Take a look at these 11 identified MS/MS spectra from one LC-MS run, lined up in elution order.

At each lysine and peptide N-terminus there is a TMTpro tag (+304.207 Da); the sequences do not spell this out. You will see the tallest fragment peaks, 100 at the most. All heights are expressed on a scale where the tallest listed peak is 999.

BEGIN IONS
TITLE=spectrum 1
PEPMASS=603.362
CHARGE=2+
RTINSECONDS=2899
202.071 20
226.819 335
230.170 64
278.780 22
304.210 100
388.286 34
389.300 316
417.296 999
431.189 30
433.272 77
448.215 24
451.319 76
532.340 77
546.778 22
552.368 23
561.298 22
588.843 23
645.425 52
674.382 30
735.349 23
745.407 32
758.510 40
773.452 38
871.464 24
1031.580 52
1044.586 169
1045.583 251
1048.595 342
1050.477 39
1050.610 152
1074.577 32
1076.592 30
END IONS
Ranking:
1. QVILASDR (90%)
Neutral mass: 1204.709 Da
Order taken from the database: A5-R8
Fragment matches:
y4-NH3+ 431.189
b1+ 433.272
y4+ 448.215
b2+ 532.340
y5+ 561.298
b3+ 645.425
y6+ 674.382
b4+ 758.510
y7+ 773.452

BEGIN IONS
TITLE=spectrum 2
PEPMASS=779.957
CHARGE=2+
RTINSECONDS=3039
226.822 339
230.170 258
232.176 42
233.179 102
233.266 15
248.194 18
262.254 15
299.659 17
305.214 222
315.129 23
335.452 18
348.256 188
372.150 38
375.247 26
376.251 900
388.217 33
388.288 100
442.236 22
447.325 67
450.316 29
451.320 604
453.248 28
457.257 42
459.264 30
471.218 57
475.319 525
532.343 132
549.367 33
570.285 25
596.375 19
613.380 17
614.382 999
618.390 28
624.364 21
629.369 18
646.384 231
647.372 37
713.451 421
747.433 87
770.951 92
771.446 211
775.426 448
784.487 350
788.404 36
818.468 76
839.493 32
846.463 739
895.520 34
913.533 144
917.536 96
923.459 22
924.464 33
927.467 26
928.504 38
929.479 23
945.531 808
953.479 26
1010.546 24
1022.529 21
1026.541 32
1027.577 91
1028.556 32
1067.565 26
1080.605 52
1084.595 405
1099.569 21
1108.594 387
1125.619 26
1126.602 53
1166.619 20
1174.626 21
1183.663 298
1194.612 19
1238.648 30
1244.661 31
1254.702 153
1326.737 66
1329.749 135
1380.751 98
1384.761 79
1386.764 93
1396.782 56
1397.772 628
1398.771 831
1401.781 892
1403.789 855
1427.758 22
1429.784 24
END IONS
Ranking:
1. AVGNEAVYK (99%)
Neutral mass: 1557.899 Da
Order taken from the database: none
Fragment matches:
intact tag 305.214
int. NEA 315.129
a1+ 348.256
int. GNEA 372.150
b1+ 376.251
a2+ 447.325
y1+ 451.320
b2+ 475.319
b3+ 532.343
y2-H2O+ 596.375
y2+ 614.382
a4+ 618.390
b4+ 646.384
y3+ 713.451
a5+ 747.433
precursor-H2O++ 770.951
precursor-NH3++ 771.446
b5+ 775.426
y4+ 784.487
a6+ 818.468
b6+ 846.463
y5-H2O+ 895.520
y5+ 913.533
a7+ 917.536
b7-NH3+ 928.504
b7+ 945.531
y6-NH3+ 1010.546
y6+ 1027.577
y7-NH3+ 1067.565
a8+ 1080.605
y7+ 1084.595
b8+ 1108.594
y8+ 1183.663

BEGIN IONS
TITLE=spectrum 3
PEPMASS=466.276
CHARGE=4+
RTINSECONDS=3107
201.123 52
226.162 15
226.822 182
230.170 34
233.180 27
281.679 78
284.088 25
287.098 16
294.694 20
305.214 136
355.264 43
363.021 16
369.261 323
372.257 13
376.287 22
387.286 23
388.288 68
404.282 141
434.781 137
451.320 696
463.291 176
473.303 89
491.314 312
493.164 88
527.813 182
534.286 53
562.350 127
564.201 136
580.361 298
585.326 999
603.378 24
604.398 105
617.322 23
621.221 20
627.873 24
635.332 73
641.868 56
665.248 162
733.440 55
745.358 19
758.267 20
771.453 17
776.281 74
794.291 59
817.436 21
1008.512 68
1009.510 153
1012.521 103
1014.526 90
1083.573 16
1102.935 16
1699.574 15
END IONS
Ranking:
1. KMGEDLEK (99%)
Neutral mass: 1861.075 Da
Order taken from the database: none
Fragment matches:
y1++ 226.162
y2-H2O++ 281.679
intact tag 305.214
b1++ 369.261
b2++ 434.781
y1+ 451.320
b3++ 463.291
b4++ 527.813
y2-H2O+ 562.350
y2+ 580.361
b5++ 585.326
b6++ 641.868

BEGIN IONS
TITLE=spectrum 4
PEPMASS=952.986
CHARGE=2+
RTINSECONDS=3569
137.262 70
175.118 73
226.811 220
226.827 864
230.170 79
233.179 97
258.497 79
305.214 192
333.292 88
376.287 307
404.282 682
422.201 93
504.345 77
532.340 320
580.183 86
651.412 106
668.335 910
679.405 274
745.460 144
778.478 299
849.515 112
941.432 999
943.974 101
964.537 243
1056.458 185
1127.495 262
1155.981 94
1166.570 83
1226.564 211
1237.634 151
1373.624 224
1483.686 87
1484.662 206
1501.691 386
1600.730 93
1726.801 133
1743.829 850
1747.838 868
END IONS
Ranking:
1. VQFVADTGDTQTYR (99%)
Neutral mass: 1903.957 Da
Order taken from the database: T7-D9, T10-Y13
Fragment matches:
y1+ 175.118
intact tag 305.214
a1+ 376.287
b1+ 404.282
y3-NH3+ 422.201
a2+ 504.345
b2+ 532.340
a3+ 651.412
y5+ 668.335
b3+ 679.405
b4+ 778.478
b5+ 849.515
y8+ 941.432
precursor-H2O++ 943.974
b6+ 964.537
y9+ 1056.458
y10+ 1127.495
y11+ 1226.564
b9+ 1237.634
y12+ 1373.624
y13-H2O+ 1483.686
y13-NH3+ 1484.662
y13+ 1501.691

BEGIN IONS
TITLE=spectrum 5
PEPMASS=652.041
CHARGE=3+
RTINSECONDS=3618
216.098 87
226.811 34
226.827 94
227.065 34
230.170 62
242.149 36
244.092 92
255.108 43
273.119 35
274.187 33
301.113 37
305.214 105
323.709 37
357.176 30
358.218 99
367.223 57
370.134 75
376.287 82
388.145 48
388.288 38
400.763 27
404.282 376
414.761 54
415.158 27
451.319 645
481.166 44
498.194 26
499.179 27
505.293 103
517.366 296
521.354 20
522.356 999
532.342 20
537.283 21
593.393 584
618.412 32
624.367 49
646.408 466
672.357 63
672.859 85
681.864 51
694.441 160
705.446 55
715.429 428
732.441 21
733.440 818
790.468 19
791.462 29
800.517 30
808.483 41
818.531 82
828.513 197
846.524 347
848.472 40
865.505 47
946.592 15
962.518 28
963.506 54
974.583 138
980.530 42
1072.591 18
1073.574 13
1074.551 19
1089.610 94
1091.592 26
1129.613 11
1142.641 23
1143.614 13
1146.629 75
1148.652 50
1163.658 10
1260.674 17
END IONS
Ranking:
1. VIESIQDGNTAAK (99%)
Neutral mass: 1953.101 Da
Order taken from the database: none
Fragment matches:
int. NT 216.098
int. IQ 242.149
int. QD 244.092
int. GNT-H2O 255.108
int. GNT 273.119
int. QDG 301.113
intact tag 305.214
int. IQD 357.176
a1+ 376.287
int. DGNT 388.145
b1+ 404.282
int. QDGN 415.158
y1+ 451.319
b2+ 517.366
y2+ 522.356
y3+ 593.393
a3+ 618.412
b3+ 646.408
y4+ 694.441
a4+ 705.446
b4-H2O+ 715.429
b4+ 733.440
y5-H2O+ 790.468
y5-NH3+ 791.462
y5+ 808.483
a5+ 818.531
b5-H2O+ 828.513
b5+ 846.524
y6-NH3+ 848.472
y6+ 865.505
a6+ 946.592
y7-H2O+ 962.518
y7-NH3+ 963.506
b6+ 974.583
y7+ 980.530
b7-NH3+ 1072.591
b7+ 1089.610
b8-NH3+ 1129.613
b8+ 1146.629
b9+ 1260.674

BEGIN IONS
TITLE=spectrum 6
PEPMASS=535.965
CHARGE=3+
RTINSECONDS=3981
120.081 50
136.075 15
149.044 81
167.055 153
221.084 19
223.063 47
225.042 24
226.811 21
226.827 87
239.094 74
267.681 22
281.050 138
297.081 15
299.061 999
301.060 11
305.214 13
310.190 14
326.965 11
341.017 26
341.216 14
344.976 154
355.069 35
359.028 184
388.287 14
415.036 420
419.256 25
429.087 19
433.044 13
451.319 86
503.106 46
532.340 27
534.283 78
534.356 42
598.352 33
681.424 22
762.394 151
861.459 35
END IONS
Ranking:
1. NDIDVFM[Oxidation]K (90%)
Neutral mass: 1604.873 Da
Order taken from the database: I3-D4
Fragment matches:
imm. F 120.081
intact tag 305.214
b1+ 419.256
y1+ 451.319
b2+ 534.283
y2-CH4SO+ 534.356
y2+ 598.352
y3-CH4SO+ 681.424
b4+ 762.394
b5+ 861.459

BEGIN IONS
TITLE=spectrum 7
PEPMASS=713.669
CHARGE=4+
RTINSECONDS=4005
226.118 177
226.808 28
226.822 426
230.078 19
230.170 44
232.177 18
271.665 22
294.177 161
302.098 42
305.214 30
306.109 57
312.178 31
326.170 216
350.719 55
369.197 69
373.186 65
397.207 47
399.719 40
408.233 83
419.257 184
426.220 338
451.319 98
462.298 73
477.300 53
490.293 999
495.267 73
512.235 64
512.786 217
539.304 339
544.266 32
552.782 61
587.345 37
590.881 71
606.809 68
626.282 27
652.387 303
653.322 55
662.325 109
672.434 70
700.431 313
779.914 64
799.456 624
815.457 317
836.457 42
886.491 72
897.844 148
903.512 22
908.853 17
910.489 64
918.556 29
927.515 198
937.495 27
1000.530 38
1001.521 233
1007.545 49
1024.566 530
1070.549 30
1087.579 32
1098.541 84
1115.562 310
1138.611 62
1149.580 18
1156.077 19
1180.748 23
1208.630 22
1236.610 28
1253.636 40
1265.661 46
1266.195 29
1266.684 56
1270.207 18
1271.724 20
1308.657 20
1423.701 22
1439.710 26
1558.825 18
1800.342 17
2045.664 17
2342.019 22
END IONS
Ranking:
1. TKDLDFDDLPAEKK (90%)
Neutral mass: 2850.647 Da
Order taken from the database: T1-K2, L4-D8, P10-K13
Fragment matches:
intact tag 305.214
y1+ 451.319
b3++ 477.300
y5++ 590.881
b8++ 779.914
b9++ 836.457
y12++ 1007.545
y5+ 1180.748
b8+ 1558.825
Probably co-isolated: NAPIDADNPQFLLGGHR [z=3] - y2+ 312.178, y3+ 369.197, y4+ 426.220, b2+ 490.293, y5+ 539.304, b3+ 587.345, y6+ 652.387, b4+ 700.431, y7+ 799.456, b5+ 815.457, b6+ 886.491, y8+ 927.515, b7+ 1001.521, y9+ 1024.566, b8+ 1115.562, y10+ 1138.611, y11+ 1253.636, y13+ 1439.710

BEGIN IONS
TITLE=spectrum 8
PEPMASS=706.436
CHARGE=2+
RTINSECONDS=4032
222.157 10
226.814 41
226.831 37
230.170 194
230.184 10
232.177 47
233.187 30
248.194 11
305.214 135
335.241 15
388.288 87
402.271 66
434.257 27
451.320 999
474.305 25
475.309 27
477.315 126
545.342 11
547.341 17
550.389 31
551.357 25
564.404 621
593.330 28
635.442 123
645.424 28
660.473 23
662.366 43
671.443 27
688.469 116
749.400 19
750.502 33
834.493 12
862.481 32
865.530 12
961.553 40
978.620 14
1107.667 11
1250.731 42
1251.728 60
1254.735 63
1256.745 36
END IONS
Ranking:
1. ELDSLVK (99%)
Neutral mass: 1410.857 Da
Order taken from the database: none
Fragment matches:
intact tag 305.214
b1+ 434.257
y1+ 451.320
b2+ 547.341
y2+ 550.389
b3+ 662.366
b4+ 749.400
y4+ 750.502
a5+ 834.493
b5+ 862.481
y5+ 865.530
b6+ 961.553
y6+ 978.620

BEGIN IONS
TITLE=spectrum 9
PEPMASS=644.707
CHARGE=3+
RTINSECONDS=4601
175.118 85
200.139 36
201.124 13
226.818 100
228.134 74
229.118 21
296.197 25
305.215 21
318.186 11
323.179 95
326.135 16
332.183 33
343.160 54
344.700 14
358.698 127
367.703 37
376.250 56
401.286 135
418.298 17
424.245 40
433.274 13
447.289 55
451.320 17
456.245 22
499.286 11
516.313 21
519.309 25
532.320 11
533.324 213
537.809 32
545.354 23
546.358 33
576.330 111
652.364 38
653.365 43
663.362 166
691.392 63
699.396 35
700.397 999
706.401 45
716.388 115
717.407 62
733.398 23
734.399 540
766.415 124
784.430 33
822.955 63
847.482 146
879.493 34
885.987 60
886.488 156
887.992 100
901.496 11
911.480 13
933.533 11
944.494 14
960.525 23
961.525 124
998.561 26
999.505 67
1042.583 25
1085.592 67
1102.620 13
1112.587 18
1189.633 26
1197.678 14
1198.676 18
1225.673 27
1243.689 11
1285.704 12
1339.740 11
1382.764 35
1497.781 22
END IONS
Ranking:
1. IDPSISTIREDLIR (99%)
Neutral mass: 1931.099 Da
Order taken from the database: P3-S4, S6-R9
Fragment matches:
y1+ 175.118
int. SI 201.124
int. DL 229.118
intact tag 305.215
y5++ 323.179
y3+ 401.286
b1+ 418.298
y4-NH3+ 499.286
y4+ 516.313
b2+ 533.324
y12-H2O++ 691.392
b4-H2O+ 699.396
y12++ 700.397
b4+ 717.407
b11++ 766.415
y6-NH3+ 784.430
b12++ 822.955
b13++ 879.493
y8-NH3+ 998.561
y9-NH3+ 1085.592
y9+ 1102.620
y10-NH3+ 1198.676
y11-NH3+ 1285.704
y12-NH3+ 1382.764
y13-NH3+ 1497.781

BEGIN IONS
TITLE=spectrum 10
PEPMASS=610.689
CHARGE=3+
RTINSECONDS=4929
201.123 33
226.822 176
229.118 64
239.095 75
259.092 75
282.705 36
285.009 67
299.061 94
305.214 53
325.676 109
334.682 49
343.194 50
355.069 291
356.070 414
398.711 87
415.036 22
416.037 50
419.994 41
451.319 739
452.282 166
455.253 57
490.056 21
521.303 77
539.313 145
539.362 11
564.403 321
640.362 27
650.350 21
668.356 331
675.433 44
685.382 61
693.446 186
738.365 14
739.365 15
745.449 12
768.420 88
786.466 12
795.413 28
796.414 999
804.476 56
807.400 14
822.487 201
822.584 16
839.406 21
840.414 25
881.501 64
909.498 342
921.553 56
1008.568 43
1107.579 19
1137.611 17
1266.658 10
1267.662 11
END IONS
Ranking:
1. FSEQIVEELK (99%)
Neutral mass: 1829.045 Da
Order taken from the database: none
Fragment matches:
int. VE-CO 201.123
int. VE 229.118
int. EE 259.092
y2++ 282.705
intact tag 305.214
y1+ 451.319
b1+ 452.282
b2-H2O+ 521.303
b2+ 539.313
y2+ 564.403
a3+ 640.362
b3-H2O+ 650.350
b3+ 668.356
y3-H2O+ 675.433
y3+ 693.446
a4+ 768.420
b4+ 796.414
y4-H2O+ 804.476
y4+ 822.487
a5+ 881.501
b5+ 909.498
y5+ 921.553
b6+ 1008.568
b7+ 1137.611
b8+ 1266.658
b8+ iso1 1267.662

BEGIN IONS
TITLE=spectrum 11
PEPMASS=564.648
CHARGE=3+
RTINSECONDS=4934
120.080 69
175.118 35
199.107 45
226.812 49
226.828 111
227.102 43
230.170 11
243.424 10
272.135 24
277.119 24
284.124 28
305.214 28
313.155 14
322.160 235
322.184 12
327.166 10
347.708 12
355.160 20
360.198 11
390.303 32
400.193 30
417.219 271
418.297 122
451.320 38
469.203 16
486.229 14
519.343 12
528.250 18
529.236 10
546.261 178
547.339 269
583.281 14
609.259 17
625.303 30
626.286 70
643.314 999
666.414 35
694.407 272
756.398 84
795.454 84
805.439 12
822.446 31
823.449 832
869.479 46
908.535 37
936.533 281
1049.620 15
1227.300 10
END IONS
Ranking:
1. IEFELLPEGANR (99%)
Neutral mass: 1690.922 Da
Order taken from the database: A10-N11
Fragment matches:
imm. F 120.080
y1+ 175.118
int. PE-CO 199.107
int. PE 227.102
y2-NH3+ 272.135
int. EF 277.119
int. PEG 284.124
intact tag 305.214
y6-H2O++ 313.155
y6++ 322.160
int. PEGA 355.160
y3+ 360.198
a1+ 390.303
y4-NH3+ 400.193
y4+ 417.219
b1+ 418.297
int. PEGAN 469.203
a2+ 519.343
y5-H2O+ 528.250
y5-NH3+ 529.236
y5+ 546.261
b2+ 547.339
y6-H2O+ 625.303
y6-NH3+ 626.286
y6+ 643.314
a3+ 666.414
b3+ 694.407
y7+ 756.398
a4+ 795.454
b4-H2O+ 805.439
b4+ 823.449
y8+ 869.479
a5+ 908.535
b5+ 936.533
b6+ 1049.620

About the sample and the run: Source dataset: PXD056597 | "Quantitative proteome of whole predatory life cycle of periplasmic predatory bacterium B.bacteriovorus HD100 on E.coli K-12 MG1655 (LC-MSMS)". In terms of species, the sample is from Bdellovibrio bacteriovorus HD100. Enzyme: trypsin. Spectra were acquired on Orbitrap Fusion Lumos.